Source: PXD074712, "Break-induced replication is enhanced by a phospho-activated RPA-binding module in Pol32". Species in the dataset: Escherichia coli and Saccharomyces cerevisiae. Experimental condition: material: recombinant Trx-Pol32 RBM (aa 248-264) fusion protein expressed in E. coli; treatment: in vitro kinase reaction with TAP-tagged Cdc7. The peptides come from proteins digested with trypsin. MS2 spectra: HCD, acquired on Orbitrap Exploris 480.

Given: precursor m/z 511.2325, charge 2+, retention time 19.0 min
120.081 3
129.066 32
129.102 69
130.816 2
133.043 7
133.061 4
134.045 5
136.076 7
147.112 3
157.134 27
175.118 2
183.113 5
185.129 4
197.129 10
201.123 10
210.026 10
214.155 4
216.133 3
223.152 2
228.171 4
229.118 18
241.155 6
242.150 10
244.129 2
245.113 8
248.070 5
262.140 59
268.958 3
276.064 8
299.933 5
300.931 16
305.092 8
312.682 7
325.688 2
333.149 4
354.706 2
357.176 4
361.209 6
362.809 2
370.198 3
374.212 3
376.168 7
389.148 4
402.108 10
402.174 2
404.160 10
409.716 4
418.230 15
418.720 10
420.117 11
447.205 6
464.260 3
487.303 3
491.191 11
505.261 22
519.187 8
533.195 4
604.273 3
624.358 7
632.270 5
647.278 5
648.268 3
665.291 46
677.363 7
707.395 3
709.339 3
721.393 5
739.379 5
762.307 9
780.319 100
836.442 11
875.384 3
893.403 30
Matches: {"GALDC[+57.0215]SGVKD": 0.99}
Mods: carbamidomethylation on C5
Molecular formula: C40H68N12O17S
Theoretical neutral mass: 1020.4546 Da
Explained intensity: 64%
Cleavages seen: 8 of 9
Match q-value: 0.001
From protein: Small ribosomal subunit protein uS12 (rpsL, P0A7S5)
Species: Escherichia coli
Measured neutral mass: 1020.450 Da
Order not shown by the fragments: G1-A2
Assigned peaks:
y7: 780.319
y2: 262.140
y6: 665.291
b2: 129.066
y8: 893.403
internal-AL-CO: 157.134
y5: 505.261
internal-LD: 229.118
y4: 418.230
internal-DC[+57.0215]SG: 420.117
internal-LD-CO: 201.123
b3: 242.150
internal-C[+57.0215]SGV: 404.160
y7-H2O: 762.307
internal-C[+57.0215]SG: 305.092
internal-DC[+57.0215]: 276.064
y2-NH3: 245.113
imm. C(cam): 133.043
y3: 361.209
y8++: 447.205
y1: 134.045
y6-H2O: 647.278
internal-C[+57.0215]S: 248.070
y6++: 333.149
internal-VK: 228.171
b4: 357.176
internal-LDC[+57.0215]: 389.148
a3: 214.155
internal-AL: 185.129
y8-H2O: 875.384
y6-NH3: 648.268
y2-H2O: 244.129